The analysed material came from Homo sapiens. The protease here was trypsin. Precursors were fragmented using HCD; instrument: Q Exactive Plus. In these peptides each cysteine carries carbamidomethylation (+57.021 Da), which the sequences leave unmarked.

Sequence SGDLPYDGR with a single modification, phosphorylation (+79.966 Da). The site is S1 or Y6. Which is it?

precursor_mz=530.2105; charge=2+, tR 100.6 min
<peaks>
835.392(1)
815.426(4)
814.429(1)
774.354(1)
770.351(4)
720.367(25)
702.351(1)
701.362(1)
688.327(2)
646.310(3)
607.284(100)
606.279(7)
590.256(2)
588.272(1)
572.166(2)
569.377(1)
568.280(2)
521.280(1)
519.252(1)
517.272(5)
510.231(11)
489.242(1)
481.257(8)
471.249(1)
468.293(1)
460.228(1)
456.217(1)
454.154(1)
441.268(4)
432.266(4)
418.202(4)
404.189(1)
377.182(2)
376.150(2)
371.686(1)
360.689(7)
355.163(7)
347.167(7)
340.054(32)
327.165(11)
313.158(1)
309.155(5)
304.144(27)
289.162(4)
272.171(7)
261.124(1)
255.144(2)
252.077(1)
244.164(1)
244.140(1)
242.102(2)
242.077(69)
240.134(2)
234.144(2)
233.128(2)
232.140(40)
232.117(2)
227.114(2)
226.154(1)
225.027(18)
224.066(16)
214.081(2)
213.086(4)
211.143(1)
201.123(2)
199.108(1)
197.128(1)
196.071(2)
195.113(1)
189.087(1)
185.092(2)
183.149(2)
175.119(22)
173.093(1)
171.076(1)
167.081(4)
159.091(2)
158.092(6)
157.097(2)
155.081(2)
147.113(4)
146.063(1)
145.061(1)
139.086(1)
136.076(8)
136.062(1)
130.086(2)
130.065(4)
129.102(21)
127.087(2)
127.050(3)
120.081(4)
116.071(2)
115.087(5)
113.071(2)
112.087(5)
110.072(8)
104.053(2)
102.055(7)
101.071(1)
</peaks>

It is on S1, making the peptide S[+79.9663]GDLPYDGR. y5²⁺ at 304.144, b3 at 340.054 and y5 at 607.284 can be explained by S1 but not by Y6.

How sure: high, 99%
What each peak is:
112.087 Imm-R-NH3
127.050 b2-H3PO4
136.076 Imm-Y
158.092 y1-NH3
175.119 y1
183.149 internal LP-CO
211.143 internal LP
225.027 b2
232.140 y2
233.128 internal PY-CO
242.077 b3-H3PO4
261.124 internal PY
304.144 y5²⁺
340.054 b3
347.167 y3
355.163 b4-H3PO4
360.689 y6²⁺
376.150 internal PYD
418.202 y7²⁺
510.231 y4
590.256 y5-NH3
607.284 y5
702.351 y6-H2O
720.367 y6
835.392 y7